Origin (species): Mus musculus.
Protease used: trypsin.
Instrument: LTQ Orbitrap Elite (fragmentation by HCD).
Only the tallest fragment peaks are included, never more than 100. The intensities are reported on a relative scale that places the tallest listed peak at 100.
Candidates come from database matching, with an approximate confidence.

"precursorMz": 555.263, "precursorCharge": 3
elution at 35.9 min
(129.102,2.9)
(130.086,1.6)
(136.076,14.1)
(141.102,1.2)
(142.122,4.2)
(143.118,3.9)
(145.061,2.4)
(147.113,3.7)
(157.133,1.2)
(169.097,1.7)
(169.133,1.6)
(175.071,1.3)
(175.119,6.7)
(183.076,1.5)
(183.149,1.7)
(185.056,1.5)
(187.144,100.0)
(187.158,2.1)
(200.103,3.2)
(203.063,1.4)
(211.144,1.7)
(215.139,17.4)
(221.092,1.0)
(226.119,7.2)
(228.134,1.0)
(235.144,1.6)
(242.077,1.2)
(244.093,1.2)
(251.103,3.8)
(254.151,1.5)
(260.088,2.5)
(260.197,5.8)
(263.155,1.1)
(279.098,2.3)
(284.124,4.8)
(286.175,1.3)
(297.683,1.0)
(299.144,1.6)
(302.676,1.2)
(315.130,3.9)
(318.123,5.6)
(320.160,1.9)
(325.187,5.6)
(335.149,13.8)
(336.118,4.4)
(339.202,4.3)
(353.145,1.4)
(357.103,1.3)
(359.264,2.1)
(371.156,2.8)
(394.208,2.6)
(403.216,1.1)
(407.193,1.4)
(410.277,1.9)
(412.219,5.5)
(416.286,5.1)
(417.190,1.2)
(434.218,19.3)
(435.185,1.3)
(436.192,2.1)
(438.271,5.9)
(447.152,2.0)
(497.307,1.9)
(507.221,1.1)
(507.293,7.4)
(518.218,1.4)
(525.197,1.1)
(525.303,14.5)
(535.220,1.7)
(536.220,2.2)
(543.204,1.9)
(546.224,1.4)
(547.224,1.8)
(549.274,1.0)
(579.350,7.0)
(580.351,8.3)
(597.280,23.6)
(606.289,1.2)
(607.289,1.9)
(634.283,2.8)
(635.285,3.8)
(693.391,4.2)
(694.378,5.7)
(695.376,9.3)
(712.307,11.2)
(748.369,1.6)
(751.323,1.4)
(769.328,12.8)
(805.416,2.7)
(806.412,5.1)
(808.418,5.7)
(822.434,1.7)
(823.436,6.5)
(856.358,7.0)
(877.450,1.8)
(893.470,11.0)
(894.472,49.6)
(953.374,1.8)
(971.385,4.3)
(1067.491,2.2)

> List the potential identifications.
LPQVSPADSGDYVC(cam)R
Reliability: confident, 99%

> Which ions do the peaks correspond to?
{"Imm-Y": 136.076, "y1": 175.119, "a2": 183.149, "b2": 211.144, "int. DSG-H2O": 242.077, "int. DSG": 260.088, "int. PAD": 284.124, "y4++": 299.144, "y2-NH3": 318.123, "int. PQV": 325.187, "y2": 335.149, "int. GDY": 336.118, "b3": 339.202, "int. SPAD": 371.156, "a4": 410.277, "int. PQVS": 412.219, "y3-NH3": 417.190, "y3": 434.218, "int. GDYV": 435.185, "b4": 438.271, "a5": 497.307, "b5-H2O": 507.293, "b5": 525.303, "int. PADSGD": 543.204, "y4": 597.280, "b7": 693.391, "y5": 712.307, "y6-H2O": 751.323, "y6": 769.328, "b8": 808.418, "y7": 856.358, "y8-H2O": 953.374, "y8": 971.385, "b11": 1067.491}
Further peaks fit a co-eluting peptide: TIAQDYGVLK/2 at m/z 554.31, with y1 147.113, b2 215.139, y2 260.197, b3 286.175, y3 359.264, y4 416.286, y5 579.350, y6 694.378, y7 822.434, y8 893.470